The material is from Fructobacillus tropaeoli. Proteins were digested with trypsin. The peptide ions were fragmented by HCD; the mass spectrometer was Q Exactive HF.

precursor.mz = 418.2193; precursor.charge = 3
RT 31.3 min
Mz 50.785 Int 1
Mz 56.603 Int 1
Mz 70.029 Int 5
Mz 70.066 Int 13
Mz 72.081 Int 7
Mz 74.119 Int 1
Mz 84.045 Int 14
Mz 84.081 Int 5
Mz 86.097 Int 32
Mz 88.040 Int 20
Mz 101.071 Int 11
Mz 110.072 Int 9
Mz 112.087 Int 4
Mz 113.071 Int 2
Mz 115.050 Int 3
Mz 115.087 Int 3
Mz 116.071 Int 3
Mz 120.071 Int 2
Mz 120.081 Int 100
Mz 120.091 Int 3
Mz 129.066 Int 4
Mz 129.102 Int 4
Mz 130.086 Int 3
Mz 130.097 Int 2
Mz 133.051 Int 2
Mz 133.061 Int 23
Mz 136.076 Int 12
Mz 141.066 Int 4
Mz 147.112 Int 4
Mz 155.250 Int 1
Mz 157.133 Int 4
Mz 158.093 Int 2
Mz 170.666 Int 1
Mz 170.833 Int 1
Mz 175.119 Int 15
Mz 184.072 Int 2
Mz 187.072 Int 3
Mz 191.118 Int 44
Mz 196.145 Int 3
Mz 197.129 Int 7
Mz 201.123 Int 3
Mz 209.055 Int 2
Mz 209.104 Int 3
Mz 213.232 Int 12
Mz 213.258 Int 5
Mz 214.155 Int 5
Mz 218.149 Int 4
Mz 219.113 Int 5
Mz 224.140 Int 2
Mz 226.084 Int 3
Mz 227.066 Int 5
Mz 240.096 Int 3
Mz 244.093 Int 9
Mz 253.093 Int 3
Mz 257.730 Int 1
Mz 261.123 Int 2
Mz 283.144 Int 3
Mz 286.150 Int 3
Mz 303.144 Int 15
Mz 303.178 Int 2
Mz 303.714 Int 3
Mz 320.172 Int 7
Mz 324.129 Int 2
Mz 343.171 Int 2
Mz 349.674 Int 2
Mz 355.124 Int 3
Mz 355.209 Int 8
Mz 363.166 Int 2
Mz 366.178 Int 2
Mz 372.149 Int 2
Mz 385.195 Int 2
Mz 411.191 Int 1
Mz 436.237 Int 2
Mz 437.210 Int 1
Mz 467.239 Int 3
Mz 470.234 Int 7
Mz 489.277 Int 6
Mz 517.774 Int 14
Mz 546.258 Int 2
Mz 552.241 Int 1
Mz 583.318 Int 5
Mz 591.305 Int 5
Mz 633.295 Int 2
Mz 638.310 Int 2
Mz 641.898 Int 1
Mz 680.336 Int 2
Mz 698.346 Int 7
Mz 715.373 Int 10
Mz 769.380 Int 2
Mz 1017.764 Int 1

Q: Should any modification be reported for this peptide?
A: None to report.

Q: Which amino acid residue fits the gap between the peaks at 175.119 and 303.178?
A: A gap of 128.059 fits glutamine (Q), residue mass 128.059.

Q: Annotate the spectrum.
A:
  175.119 y1
  303.178 y2
  489.277 y4
  715.373 y6
  436.237 y7^2
  517.774 y8^2
  591.305 y9^2
  219.113 b2
  158.093 y1-17
  286.150 y2-17
  698.346 y6-17
  349.674 y6-17^2
  191.118 a2
  320.172 int YR
  467.239 int FYR
  70.066 imm(P)
  72.081 imm(V)
  84.045 imm(E-18)
  101.071 imm(Q)
  112.087 imm(R-17)
  120.081 imm(F)
  136.076 imm(Y)

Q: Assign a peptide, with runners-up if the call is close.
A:
#1 AFYRPESVQR: 0.99
Likely also present: DQQLADLDHAK, 3+, precursor 418.54. Ions: y1 147.112, y2 218.149, b2 244.093, y3 355.209, b3 372.149, y4 470.234, y5 583.318, y7 769.380